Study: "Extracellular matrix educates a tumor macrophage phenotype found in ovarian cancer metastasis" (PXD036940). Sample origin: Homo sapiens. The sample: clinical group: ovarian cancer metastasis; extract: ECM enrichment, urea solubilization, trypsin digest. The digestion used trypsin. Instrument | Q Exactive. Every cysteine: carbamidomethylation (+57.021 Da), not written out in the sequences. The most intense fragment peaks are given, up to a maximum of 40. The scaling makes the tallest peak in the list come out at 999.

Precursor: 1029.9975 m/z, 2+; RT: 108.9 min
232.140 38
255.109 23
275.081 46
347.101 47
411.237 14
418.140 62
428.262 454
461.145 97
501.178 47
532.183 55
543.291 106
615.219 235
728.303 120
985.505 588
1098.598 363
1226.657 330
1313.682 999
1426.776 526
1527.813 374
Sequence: [Carbamyl]-ACADATLSQITNNIDPVGR
P(correct): 80%
Other possibilities: something unlisted (20%)
Assigned peaks: y2 at 232.140; b2 at 275.081; internal-CAD at 347.101; y4-NH3 at 411.237; internal-CADA at 418.140; y4 at 428.262; b4 at 461.145; b5 at 532.183; y5 at 543.291; b6-H2O at 615.219; b7-H2O at 728.303; y9 at 985.505; y10 at 1098.598; y11 at 1226.657; y12 at 1313.682; y13 at 1426.776; y14 at 1527.813